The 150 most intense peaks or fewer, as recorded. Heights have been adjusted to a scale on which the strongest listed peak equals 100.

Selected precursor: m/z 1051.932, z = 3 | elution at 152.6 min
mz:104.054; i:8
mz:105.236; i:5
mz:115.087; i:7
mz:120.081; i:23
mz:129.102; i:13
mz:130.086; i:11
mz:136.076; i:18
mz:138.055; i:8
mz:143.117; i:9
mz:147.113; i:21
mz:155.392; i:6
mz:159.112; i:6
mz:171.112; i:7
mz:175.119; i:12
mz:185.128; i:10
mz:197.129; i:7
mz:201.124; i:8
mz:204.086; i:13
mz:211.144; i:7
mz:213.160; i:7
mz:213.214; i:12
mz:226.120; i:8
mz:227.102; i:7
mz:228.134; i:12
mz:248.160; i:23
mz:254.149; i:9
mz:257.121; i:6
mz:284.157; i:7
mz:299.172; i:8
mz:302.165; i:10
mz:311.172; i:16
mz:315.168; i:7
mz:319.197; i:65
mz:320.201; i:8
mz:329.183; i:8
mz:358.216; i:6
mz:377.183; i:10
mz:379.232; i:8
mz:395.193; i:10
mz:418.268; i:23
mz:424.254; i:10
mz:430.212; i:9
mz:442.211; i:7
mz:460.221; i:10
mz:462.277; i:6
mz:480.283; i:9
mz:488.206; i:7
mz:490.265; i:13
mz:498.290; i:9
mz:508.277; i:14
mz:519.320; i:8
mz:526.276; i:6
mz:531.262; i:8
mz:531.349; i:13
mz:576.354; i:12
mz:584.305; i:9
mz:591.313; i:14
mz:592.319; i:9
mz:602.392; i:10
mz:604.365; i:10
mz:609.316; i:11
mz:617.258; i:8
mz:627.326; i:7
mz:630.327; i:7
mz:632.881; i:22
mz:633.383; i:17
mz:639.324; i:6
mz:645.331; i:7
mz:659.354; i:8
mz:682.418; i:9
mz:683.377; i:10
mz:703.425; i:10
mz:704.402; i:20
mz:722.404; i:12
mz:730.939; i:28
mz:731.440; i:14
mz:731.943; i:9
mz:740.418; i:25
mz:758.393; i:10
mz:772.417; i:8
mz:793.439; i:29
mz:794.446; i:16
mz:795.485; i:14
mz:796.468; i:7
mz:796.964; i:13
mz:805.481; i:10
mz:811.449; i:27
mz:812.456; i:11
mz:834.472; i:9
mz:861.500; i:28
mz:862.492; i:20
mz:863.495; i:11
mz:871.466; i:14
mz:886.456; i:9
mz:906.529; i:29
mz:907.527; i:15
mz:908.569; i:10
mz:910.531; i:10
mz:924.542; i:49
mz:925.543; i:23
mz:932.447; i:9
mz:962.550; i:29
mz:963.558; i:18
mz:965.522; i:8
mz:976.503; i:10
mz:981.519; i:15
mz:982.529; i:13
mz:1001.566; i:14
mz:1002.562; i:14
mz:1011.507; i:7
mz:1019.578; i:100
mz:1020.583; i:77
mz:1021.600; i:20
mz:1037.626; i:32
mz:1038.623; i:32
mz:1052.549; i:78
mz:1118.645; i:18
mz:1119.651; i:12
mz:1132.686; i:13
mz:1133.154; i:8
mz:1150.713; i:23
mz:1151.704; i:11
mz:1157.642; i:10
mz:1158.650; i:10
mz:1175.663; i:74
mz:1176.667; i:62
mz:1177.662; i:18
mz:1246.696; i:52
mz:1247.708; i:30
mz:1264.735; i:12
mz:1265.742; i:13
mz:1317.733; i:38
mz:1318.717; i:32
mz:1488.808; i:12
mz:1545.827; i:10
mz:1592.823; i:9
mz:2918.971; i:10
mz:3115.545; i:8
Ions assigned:
| m/z | ion |
|---|---|
| 147.11 | y1 |
| 248.16 | y2 |
| 319.20 | y3 |
| 418.27 | y4 |
| 531.35 | y5 |
| 602.39 | y6 |
| 703.43 | y7 |
| 861.50 | y9 |
| 962.55 | y10 |
| 1019.58 | y11 |
| 1118.65 | y12 |
| 1175.66 | y13 |
| 1246.70 | y14 |
| 1317.73 | y15 |
| 227.10 | b2 |
| 526.28 | b5 |
| 627.33 | b6 |
| 740.42 | b7 |
| 811.45 | b8 |
| 924.54 | b9 |
| 1037.63 | b10 |
| 1150.71 | b11 |
| 1264.74 | b13 |
| 129.10 | y1-H2O |
| 130.09 | y1-NH3 |
| 302.17 | y3-NH3 |
| 201.12 | y4-NH3++ |
| 1001.57 | y11-H2O |
| 1157.64 | y13-H2O |
| 965.52 | y22-NH3++ |
| 395.19 | b4-H2O |
| 508.28 | b5-H2O |
| 609.32 | b6-H2O |
| 722.40 | b7-H2O |
| 793.44 | b8-H2O |
| 906.53 | b9-H2O |
| 1132.69 | b11-H2O |
| 498.29 | a5 |
| 143.12 | int. LG-CO |
| 171.11 | int. LG |
| 185.13 | int. LA |
| 197.13 | int. PV |
| 213.16 | int. LV |
| 228.13 | int. LGG |
| 284.16 | int. PVS |
| 299.17 | int. GGIA |
| 315.17 | int. GVGT |
| 329.18 | int. GGLT |
| 104.05 | imm(M) |
| 320.20 | y3 13C |
| 794.45 | b8-H2O 13C |
| 812.46 | b8 13C |
| 907.53 | b9-H2O 13C |
| 925.54 | b9 13C |
| 963.56 | y10 13C |
| 1002.56 | y11-H2O 13C |
| 1020.58 | y11 13C |
| 1038.62 | b10 13C |
| 1119.65 | y12 13C |
| 1158.65 | y13-H2O 13C |
| 1176.67 | y13 13C |
| 1177.66 | y13 13C2 |
| 1247.71 | y14 13C |
| 1265.74 | b13 13C |
Interpretation: EPVSLTLALLLGGLTMGGIAAGVGTGTTALVATK (0.99)
Chemical formula: C140H245N35O44S
Calculated mass: 3152.7730 Da
Backbone bonds with an ion: 23 of 33
Precursor neutral mass: 3152.774 Da
Order not shown by the fragments: E1-P2, V3-L5, L14-I19, G26-T27

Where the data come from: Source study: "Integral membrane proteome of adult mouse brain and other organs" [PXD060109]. The sample was taken from Mus musculus. Sample conditions: genotype: wild type; material: intestine; extract: integral membrane fraction (carbonate-extracted); time: adult. Protein cleavage by trypsin.